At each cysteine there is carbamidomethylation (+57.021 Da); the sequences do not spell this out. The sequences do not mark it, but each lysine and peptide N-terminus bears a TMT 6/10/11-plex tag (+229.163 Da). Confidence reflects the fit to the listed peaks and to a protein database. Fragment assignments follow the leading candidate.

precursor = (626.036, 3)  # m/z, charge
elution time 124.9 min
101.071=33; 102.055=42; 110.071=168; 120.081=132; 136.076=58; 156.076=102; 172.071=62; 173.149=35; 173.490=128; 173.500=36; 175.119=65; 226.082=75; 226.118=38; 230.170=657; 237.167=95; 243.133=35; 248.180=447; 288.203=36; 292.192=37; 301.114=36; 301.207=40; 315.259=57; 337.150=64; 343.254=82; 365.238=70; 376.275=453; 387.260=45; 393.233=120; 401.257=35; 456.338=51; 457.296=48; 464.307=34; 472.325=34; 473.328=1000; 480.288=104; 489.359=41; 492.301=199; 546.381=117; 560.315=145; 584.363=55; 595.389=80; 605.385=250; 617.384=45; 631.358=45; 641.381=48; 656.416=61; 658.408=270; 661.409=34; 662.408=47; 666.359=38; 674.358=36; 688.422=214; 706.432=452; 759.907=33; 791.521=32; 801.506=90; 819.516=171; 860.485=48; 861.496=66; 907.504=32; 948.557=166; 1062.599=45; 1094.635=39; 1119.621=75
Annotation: y1+ at 376.28, y2+ at 473.33, y2++ at 237.17, y4+ at 658.41, b1+ at 393.23, b2+ at 492.30, b3+ at 605.39, b4+ at 706.43, b5+ at 819.52, b6+ at 948.56, b7+ at 1062.60, b8+ at 1119.62, y3-NH3+ at 584.36, y4-NH3+ at 641.38, b4-H2O+ at 688.42, b5-H2O+ at 801.51, a1+ at 365.24, a2+ at 464.31, a5+ at 791.52, int. NG at 172.07, int. QP at 226.12, int. IE at 243.13, int. ENG at 301.11, Imm-Q at 101.07, Imm-E at 102.06, Imm-Y at 136.08, whole tag at 230.17
Best hit: YVLTIENGVGQPK [0.99]
PTMs: only the fixed ones; Formula: C80[13C]8H144N18[15N]2O24; Calculated monoisotopic mass: 1875.0871 Da; Bond coverage: 11 of 12; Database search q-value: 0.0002; Residues whose order the peaks leave open: G10-Q11

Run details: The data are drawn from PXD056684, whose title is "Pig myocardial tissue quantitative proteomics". This sample is of Sus scrofa domesticus origin. Conditions of this sample: strain: Large White; material: myocardial tissue. Cleaved with trypsin. Fragmentation was carried out by HCD, with Orbitrap Fusion as the instrument.